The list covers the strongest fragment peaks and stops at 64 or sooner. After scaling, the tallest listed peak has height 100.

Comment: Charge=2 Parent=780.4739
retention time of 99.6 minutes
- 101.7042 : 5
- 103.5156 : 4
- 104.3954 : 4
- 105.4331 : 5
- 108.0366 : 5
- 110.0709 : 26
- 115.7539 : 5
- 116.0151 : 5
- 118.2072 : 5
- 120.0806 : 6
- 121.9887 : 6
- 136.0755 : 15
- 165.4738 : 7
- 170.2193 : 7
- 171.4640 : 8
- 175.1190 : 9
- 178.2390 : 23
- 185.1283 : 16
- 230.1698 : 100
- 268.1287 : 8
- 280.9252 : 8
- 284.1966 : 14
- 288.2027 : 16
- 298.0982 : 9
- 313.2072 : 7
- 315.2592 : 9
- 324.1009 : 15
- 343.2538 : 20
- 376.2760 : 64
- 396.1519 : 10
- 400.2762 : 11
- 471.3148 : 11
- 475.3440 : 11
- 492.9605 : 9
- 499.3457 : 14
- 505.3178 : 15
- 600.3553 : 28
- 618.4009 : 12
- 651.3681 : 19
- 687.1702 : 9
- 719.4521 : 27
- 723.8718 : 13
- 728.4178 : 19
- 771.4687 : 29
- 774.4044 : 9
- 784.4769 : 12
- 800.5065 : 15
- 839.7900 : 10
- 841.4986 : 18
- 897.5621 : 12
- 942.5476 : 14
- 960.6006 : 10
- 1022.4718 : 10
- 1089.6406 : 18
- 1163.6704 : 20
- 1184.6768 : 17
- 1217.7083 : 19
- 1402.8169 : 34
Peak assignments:
- whole tag, 230.1698
- y1, 376.2760
- precursor-H2O(2+), 771.4687
- b3, 600.3553
- y4, 719.4521
- b1, 343.2538
- b4, 728.4178
- y8, 1217.7083
- b5, 841.4986
- y7, 1089.6406
- b8, 1184.6768
- y2, 505.3178
- b6, 942.5476
- y3, 618.4009
- b2, 471.3148
- y6, 960.6006
- a1, 315.2592
Top hit: (+229.16)-LQEQLTLEK(+229.16) (very strong, 99%)
Chemical formula: C64[13C]8H124N14[15N]2O21 | Calculated monoisotopic mass: 1558.9336 Da | Intensity explained: 49% | Protein: LIM domain 7 (LMO7, A0ABI7W017) | Residues: 1454-1462 | Measured neutral mass: 1558.933 Da | Order not fixed by the main ion series: none

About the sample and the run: Sample from Felis catus. Conditions of this sample: material: kidney cortex. Proteolysis was carried out with trypsin. MS/MS acquired on Orbitrap Fusion Lumos.